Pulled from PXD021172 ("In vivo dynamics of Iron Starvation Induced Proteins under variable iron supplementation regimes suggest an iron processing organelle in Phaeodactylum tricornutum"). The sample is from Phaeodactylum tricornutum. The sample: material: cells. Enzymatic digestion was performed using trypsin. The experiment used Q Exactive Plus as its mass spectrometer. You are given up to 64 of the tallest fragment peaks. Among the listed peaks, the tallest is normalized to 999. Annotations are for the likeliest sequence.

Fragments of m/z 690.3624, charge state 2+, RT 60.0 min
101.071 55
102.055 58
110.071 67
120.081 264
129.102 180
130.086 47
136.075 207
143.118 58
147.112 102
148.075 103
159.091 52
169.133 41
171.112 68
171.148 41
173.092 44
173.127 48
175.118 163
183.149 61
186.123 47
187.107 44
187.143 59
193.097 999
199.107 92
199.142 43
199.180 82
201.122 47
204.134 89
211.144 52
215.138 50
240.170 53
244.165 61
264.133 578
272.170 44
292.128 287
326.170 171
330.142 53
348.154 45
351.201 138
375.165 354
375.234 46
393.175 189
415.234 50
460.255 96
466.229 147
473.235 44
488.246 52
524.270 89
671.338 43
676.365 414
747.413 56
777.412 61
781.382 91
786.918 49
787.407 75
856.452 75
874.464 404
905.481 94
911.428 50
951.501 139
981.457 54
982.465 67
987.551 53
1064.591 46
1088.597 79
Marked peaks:
ion	m/z
y1	147.112
y2	204.134
y3	351.201
y4	466.229
y6	676.365
y7	777.412
y8	874.464
y9	987.551
y10	1088.597
b2	292.128
b3	393.175
y1-H2O	129.102
y1-NH3	130.086
y2-H2O	186.123
y2-NH3	187.107
y8-H2O	856.452
b3-H2O	375.165
b4-H2O	488.246
a1	193.097
a2	264.133
int(PT-CO)	171.112
int(AT)	173.092
int(LP-CO)	183.149
int(TL-CO)	187.143
int(PT)	199.107
int(LP)	211.144
int(TL)	215.138
int(PID)	326.170
int(PIDF)	473.235
int(PTPID)	524.270
int(PTPIDF)	671.338
Imm-F	120.081
Imm-Y	136.075
Match: (cam)-YATLPTPIDFGK, fair